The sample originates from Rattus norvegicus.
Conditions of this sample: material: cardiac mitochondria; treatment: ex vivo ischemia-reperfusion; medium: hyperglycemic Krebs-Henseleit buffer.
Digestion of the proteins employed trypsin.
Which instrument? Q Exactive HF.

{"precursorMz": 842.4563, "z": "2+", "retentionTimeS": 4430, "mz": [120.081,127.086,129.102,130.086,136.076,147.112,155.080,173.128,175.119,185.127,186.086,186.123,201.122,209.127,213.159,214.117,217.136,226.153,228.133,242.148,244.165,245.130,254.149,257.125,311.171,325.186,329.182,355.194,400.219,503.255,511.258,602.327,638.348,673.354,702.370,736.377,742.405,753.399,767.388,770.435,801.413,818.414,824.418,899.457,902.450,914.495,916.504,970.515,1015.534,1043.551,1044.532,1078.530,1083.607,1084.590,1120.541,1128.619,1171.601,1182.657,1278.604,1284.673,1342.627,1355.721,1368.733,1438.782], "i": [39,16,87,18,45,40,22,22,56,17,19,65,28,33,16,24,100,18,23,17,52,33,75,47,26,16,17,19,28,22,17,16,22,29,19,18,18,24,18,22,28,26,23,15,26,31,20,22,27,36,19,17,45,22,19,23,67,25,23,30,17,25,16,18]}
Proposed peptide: LSQALQELQAVAEAGR
ID confidence: almost certain
Mods: none
Formula: C71H122N22O25
Calculated monoisotopic mass: 1682.8951 Da
Mass error: +1.7 ppm
Matched intensity: 27%
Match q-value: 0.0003
Source protein: Smoothelin (Smtn, A0A8I6A098)
Residues: 19-34
Taxon: Rattus norvegicus
Assignments: a2 (173.13), y1 (175.12), b2 (201.12), AVA internal (242.15), b3-H2O (311.17), b3 (329.18), b4 (400.22), y5 (503.26), y6 (602.33), y7 (673.35), y14 2+ (742.41), y8 (801.41), y9 (914.50), y10 (1043.55), y11 (1171.60), y12 (1284.67), y13 (1355.72)